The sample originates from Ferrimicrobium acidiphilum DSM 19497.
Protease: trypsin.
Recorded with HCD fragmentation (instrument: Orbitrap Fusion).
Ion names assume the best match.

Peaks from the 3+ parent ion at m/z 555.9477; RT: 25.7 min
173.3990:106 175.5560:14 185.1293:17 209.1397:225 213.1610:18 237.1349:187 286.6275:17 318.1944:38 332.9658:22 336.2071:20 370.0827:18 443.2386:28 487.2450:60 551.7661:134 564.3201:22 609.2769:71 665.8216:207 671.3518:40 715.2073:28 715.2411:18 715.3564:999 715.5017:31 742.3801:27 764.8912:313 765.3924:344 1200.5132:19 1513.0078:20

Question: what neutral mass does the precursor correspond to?
Take the m/z, subtract 1.00728, multiply what remains by 3, and you get 1664.821 Da.

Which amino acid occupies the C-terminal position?
Residue: arginine (R).

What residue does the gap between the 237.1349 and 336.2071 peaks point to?
The spacing comes out at 99.0722. That corresponds to valine (V), residue mass 99.0684.

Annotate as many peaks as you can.
443.24 y5, 487.25 y9++, 551.77 y10++, 609.28 y11++, 665.82 y12++, 715.36 y13++, 764.89 y14++, 237.13 b2, 336.21 b3, 564.32 b5, 318.19 b3-H2O, 209.14 a2, 213.16 int VI, 765.39 y14++ M+1

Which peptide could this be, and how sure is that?
#1 HVVIDEWGMRPGGGR	0.99

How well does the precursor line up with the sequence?
The error is +0.4 ppm, given a calculated m/z of 555.9475.

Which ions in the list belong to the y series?
y5, y9, y10, y11, y12, y13 and y14.

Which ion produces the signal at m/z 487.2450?
That peak, m/z 487.2450, is y9++: the last 9 residues (WGMRPGGGR), charge 2+.